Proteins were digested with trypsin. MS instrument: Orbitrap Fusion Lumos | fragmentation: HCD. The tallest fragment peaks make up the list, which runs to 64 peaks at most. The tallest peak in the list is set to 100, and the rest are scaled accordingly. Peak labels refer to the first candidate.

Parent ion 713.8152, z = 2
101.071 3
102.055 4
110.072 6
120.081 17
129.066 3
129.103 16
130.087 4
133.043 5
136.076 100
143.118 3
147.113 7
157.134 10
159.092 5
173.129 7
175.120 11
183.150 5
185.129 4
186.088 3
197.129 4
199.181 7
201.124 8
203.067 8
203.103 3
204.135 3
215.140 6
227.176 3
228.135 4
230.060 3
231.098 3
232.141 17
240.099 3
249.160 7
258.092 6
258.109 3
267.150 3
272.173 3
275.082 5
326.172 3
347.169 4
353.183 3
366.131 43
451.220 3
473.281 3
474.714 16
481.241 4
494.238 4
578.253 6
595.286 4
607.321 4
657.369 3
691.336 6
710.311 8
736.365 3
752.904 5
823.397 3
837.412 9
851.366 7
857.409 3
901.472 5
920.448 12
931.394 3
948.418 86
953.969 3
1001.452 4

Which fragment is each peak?
175.120 y1, 232.141 y2, 578.253 y4, 691.336 y5, 851.366 y6, 948.418 y7, 474.714 y7++, 203.067 b2, 366.131 b3, 931.394 y7-NH3, 258.092 int. PC(cam), 133.043 imm(C(cam)), 136.076 imm(Y), 159.092 imm(W)

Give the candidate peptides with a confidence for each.
SDYIPC(cam)IC(cam)WGR (very strong)
Further peaks fit a co-eluting peptide: ELANAYSELNDPIDQYER/3 at m/z 714.00, with 595.286 y4, 710.311 y5, 823.397 y6, 920.448 y7